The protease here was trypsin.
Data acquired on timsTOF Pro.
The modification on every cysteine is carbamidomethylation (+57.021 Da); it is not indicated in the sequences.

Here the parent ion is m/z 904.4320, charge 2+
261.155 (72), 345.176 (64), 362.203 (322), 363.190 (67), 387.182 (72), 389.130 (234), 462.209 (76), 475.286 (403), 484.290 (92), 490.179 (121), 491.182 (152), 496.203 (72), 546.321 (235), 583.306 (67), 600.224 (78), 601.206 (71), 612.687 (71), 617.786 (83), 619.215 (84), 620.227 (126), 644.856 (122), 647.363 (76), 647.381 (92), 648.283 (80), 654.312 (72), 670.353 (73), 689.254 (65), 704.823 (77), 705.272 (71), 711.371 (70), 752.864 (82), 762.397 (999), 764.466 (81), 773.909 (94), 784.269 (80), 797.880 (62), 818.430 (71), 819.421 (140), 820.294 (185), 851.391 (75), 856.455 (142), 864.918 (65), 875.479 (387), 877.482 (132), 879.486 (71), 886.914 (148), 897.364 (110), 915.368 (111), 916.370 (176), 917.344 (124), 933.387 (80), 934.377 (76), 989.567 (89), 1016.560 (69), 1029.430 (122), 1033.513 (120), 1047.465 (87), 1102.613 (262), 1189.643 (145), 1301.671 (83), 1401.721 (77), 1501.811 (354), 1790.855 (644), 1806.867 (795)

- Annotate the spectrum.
  261.155: y2 +NK | 362.203: y3 +T | 475.286: y4 +I | 546.321: y5 +A | 647.381: y6 +T | 762.397: y7 +D | 875.479: y8 +I | 1102.613: y10 +NL | 1189.643: y11 +S | 389.130: b4 | 490.179: b5 +T | 619.215: b6 +E | 820.294: b8 +SN | 933.387: b9 +L | 345.176: y3-NH3 | 1301.671: y12-NH3 | 1401.721: y13-H2O | 601.206: b6-H2O | 915.368: b9-H2O | 1029.430: b10-NH3

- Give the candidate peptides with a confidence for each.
  #1 GDTN[+0.9840]TESNLIDTAITNK - 0.95

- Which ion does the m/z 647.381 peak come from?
  The ion y6 gives the peak at m/z 647.381; it corresponds to the last 6 residues (TAITNK), charge 1+.